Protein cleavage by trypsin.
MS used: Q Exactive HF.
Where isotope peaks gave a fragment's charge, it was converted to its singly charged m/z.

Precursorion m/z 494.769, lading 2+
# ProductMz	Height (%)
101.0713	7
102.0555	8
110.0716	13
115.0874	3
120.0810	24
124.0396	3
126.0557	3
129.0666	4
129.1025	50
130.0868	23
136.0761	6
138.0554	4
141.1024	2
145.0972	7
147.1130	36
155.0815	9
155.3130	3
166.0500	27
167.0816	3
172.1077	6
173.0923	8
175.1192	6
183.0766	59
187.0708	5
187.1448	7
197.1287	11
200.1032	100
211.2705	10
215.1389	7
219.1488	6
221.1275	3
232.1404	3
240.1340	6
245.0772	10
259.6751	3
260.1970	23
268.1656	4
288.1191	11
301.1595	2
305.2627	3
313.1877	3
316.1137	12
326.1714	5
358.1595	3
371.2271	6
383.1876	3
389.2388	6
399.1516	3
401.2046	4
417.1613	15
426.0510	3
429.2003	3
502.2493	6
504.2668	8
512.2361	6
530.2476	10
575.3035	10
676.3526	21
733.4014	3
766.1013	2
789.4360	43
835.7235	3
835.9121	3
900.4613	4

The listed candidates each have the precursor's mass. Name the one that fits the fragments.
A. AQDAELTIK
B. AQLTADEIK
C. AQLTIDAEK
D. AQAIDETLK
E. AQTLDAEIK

AQLTADEIK, option B. Matched b and y ions per candidate: 4 for A, 9 for B, 6 for C, 4 for D and 6 for E.

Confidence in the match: 0.99
Fragment assignments:
101.0713  imm Q
102.0555  imm E
129.1025  y_1-H2O+
130.0868  y_1-NH3+
145.0972  int TA-CO
147.1130  y_1+
155.0815  int TA-H2O
172.1077  a_2+
173.0923  int TA
183.0766  b_2-NH3+
187.0708  int AD
187.1448  int LT-CO
197.1287  int LT-H2O
200.1032  b_2+
215.1389  int LT
245.0772  int DE
260.1970  y_2+
288.1191  int TAD
313.1877  b_3+
316.1137  int ADE
358.1595  int DEI
371.2271  y_3-H2O+
389.2388  y_3+
401.2046  int LTAD
417.1613  int TADE
429.2003  int ADEI
504.2668  y_4+
575.3035  y_5+
676.3526  y_6+
789.4360  y_7+
900.4613  y_8-NH3+